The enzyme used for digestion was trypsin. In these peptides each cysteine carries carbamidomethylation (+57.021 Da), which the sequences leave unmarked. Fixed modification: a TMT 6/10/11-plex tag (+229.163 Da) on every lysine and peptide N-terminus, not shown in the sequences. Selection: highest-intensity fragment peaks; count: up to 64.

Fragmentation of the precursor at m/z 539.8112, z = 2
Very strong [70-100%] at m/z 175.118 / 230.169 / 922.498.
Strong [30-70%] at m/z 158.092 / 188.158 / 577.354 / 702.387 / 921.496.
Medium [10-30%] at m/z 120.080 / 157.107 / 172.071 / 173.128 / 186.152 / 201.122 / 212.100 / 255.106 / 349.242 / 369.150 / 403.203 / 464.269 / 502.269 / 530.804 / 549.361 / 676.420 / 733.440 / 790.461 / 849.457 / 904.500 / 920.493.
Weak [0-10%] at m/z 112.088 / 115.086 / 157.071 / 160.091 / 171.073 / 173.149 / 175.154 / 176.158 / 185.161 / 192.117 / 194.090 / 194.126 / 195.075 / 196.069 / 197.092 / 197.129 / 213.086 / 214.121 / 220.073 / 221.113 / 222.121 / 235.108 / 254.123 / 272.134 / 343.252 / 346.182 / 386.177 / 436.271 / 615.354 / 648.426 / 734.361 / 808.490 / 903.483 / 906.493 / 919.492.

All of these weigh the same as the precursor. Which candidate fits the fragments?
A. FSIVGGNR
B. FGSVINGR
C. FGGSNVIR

Candidate A, FSIVGGNR. b and y ions matched to peaks: 12 for A, 5 for B and 3 for C.

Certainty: confident
Fragment ions:
m/z 112.088: imm(R-NH3)
m/z 120.080: imm(F)
m/z 157.107: y1-H2O
m/z 158.092: y1-NH3
m/z 172.071: internal-GN
m/z 173.128: internal-SI-CO
m/z 175.118: y1
m/z 201.122: internal-SI
m/z 230.169: whole tag
m/z 272.134: y2-NH3
m/z 346.182: y3
m/z 349.242: a1
m/z 386.177: y4-NH3
m/z 403.203: y4
m/z 436.271: a2
m/z 464.269: b2
m/z 502.269: y5
m/z 530.804: precursor-H2O++
m/z 549.361: a3
m/z 577.354: b3
m/z 615.354: y6
m/z 648.426: a4
m/z 676.420: b4
m/z 702.387: y7
m/z 733.440: b5
m/z 790.461: b6
m/z 904.500: b7